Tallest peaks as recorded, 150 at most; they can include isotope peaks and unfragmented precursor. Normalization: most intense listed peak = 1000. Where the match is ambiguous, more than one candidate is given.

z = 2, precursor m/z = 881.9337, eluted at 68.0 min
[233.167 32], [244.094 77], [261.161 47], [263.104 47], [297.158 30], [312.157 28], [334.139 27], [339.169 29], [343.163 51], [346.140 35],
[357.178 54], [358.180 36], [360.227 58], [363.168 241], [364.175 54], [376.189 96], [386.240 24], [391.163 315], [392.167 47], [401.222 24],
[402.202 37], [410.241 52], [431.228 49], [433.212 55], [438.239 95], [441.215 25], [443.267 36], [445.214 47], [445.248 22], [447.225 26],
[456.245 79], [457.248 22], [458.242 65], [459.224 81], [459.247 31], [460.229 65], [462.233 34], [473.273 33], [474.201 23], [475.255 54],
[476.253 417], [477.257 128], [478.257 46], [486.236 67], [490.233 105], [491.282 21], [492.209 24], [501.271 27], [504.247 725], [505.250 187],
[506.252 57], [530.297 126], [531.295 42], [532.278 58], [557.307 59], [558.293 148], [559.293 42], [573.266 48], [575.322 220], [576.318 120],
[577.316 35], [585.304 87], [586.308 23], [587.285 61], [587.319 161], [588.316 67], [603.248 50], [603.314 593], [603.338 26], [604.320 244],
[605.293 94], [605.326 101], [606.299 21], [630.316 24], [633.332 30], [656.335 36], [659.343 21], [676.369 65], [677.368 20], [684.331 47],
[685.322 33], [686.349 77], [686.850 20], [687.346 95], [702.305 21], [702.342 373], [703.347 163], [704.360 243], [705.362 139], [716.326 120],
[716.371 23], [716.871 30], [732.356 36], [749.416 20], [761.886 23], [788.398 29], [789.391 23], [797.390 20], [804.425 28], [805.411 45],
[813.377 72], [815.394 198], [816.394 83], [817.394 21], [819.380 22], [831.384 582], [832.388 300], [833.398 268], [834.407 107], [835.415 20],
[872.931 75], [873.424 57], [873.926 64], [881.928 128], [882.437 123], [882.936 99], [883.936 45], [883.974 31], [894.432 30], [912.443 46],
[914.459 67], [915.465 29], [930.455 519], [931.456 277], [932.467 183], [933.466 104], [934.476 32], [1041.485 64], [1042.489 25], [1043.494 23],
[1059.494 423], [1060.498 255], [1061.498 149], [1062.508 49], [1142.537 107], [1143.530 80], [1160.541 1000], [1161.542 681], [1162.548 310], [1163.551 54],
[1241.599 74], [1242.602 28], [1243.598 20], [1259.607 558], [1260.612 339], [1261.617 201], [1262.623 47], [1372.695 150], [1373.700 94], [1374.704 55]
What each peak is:
y_5 491.282
y_8 +N(-nh3)GG 702.342
y_9 +E 831.384
y_10 +V 930.455
y_11 +E 1059.494
y_12 +T 1160.541
y_13 +V 1259.607
y_13^2 630.316
y_14 +L 1372.695
b_3 +GAD 244.094
b_4 +F 391.163
b_5 +L 504.247
b_6 +V 603.314
b_7 +T 704.360
y_4-H2O 386.240
y_5-H2O 473.273
y_6-H2O 530.297
y_7-H2O 587.319
y_8-H2O 684.331
y_8-NH3 685.322
y_9-H2O 813.377
y_10-H2O 912.443
y_11-H2O 1041.485
y_12-H2O 1142.537
y_13-H2O 1241.599
b_5-H2O 486.236
b_6-H2O 585.304
b_7-H2O 686.349
b_8-H2O 815.394
b_9-H2O 914.459
a_4 363.168
a_5 476.253
a_6 575.322
a_7 676.369
precursor-H2O^2 872.931
precursor^2 881.928
int(FL-CO) 233.167
int(FL) 261.161
int(DF) 263.104
int(ADF) 334.139
int(FLV) 360.227
int(DFL) 376.189
int(ADFL) 447.225
int(DFLV) 475.255
a_4 iso1 364.175
b_4 iso1 392.167
a_5 iso1 477.257
a_5 iso2 478.257
b_5 iso1 505.250
b_5 iso2 506.252
b_6-H2O iso1 586.308
b_6 iso1 604.320
b_6 iso2 605.326
a_7 iso1 677.368
y_8 iso1 703.347
b_7 iso1 705.362
b_8-H2O iso1 816.394
b_8-H2O iso2 817.394
y_9 iso1 832.388
y_9 iso2 833.398
y_9 iso3 834.407
precursor^2 iso1 882.437
precursor^2 iso2 882.936
b_9-H2O iso1 915.465
y_10 iso1 931.456
y_10 iso2 932.467
y_10 iso3 933.466
y_11-H2O iso1 1042.489
y_11-H2O iso2 1043.494
y_11 iso1 1060.498
y_11 iso2 1061.498
y_11 iso3 1062.508
y_12-H2O iso1 1143.530
y_12 iso1 1161.542
y_12 iso2 1162.548
y_12 iso3 1163.551
y_13-H2O iso1 1242.602
y_13-H2O iso2 1243.598
y_13 iso1 1260.612
y_13 iso2 1261.617
y_13 iso3 1262.623
y_14 iso1 1373.700
y_14 iso2 1374.704
Peptide: GADFLVTEVEN(-nh3)GGSLGSK
ID confidence: 0.75
Not ruled out: something else (0.25)
Observed mass: 1761.853 Da

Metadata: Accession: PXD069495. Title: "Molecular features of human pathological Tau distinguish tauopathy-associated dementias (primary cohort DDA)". Sample organism: Homo sapiens. The sample: material: cerebral cortex; clinical group: chronic traumatic encephalopathy; extract: sarkosyl-insoluble fraction. Protease for the digest: trypsin. These spectra were measured on timsTOF Pro.